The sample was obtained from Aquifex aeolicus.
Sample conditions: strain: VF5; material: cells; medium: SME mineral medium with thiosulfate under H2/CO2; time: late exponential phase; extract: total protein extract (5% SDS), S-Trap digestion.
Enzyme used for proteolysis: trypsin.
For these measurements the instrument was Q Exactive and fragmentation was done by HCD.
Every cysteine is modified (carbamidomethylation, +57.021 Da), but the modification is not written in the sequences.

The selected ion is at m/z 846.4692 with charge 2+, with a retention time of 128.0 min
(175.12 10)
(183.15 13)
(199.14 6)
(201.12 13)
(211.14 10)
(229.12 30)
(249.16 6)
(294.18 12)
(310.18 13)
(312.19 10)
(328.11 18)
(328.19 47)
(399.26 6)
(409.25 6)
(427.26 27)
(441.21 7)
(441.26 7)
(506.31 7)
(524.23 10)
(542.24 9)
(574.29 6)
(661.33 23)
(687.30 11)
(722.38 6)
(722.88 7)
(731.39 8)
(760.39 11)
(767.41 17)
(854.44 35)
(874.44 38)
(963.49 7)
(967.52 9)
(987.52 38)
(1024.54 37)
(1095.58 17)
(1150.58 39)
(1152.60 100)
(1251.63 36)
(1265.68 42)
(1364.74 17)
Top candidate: EVVVIGAGISGLSTAYR 99%
PTMs: none | Chemical formula: C75H126N20O24 | Calculated mass: 1690.9254 Da | Error: -0.9 ppm | Share of listed intensity explained: 55% | Backbone bonds with an ion: 10 of 16 | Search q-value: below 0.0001 | Protein match: Coproporphyrinogen III oxidase (hemG, O67814) | Organism: Aquifex aeolicus | Stretches of unproven order: E1-V2, G11-Y16
Marked peaks: y1 = 175.12, y7 = 767.41, y8 = 854.44, y9 = 967.52, y10 = 1024.54, y11 = 1095.58, y12 = 1152.60, y13 = 1265.68, y14 = 1364.74, b2 = 229.12, b3 = 328.19, b4 = 427.26, b3-H2O = 310.18, a2 = 201.12, a4 = 399.26, internal VV = 199.14
Apparently also in the isolation window: DDPLTYLNVSNEGVR, 2+, precursor 846.42. Ions: b3 = 328.11, b5 = 542.24, y5 = 574.29, y6 = 661.33, y7 = 760.39, y8 = 874.44, y9 = 987.52, y10 = 1150.58, y11 = 1251.63